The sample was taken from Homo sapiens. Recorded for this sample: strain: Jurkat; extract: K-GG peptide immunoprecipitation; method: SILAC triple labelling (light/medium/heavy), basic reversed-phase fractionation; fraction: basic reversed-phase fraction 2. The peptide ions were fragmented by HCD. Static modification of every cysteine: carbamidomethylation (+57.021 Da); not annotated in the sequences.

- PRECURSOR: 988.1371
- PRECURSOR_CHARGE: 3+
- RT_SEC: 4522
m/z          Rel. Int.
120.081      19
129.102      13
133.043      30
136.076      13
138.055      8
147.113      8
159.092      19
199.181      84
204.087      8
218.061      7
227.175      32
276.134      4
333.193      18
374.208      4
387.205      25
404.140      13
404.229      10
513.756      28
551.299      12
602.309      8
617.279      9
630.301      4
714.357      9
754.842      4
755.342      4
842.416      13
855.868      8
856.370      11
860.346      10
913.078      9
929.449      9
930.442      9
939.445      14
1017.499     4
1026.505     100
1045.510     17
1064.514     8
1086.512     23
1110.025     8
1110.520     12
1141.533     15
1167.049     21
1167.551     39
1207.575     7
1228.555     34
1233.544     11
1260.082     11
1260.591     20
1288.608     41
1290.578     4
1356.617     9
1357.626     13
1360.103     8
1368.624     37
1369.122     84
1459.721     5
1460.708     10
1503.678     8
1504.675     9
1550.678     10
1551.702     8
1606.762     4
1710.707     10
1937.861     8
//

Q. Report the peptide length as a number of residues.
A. Residue count: 25.

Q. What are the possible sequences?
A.
  LICGWNEGRPYLFQSDPSGAYFAWK: high

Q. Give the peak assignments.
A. 120.081 = immonium F, 129.102 = y1-H2O, 133.043 = immonium C(cam), 136.076 = immonium Y, 147.113 = y1, 159.092 = immonium W, 199.181 = a2, 218.061 = int. CG, 227.175 = b2, 276.134 = int. FQ, 333.193 = y2, 374.208 = int. PYL, 387.205 = b3, 404.140 = int. CGW, 404.229 = y3, 513.756 = y9^2, 551.299 = y4, 602.309 = a5, 630.301 = b5, 714.357 = y5, 842.416 = y7, 856.370 = b7-NH3, 929.449 = y8, 930.442 = y16-NH3^2, 1017.499 = b17^2, 1026.505 = y9, 1045.510 = y18^2, 1086.512 = b9, 1110.025 = y19^2, 1110.520 = y19^2 13C, 1141.533 = y10, 1167.049 = y20^2, 1167.551 = y20^2 13C, 1228.555 = y11, 1260.082 = y21^2, 1260.591 = y21^2 13C, 1288.608 = y22^2, 1356.617 = y12, 1357.626 = y12 13C, 1360.103 = y23-NH3^2, 1368.624 = y23^2, 1369.122 = y23^2 13C, 1459.721 = b12, 1503.678 = y13, 1504.675 = y13 13C, 1606.762 = b13

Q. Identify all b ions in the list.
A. b2, b3, b5, b9, b12, b13 and b17.

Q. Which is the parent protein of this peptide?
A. Proteasome subunit alpha type-2 (PSMA2, P25787), residues 135 to 159.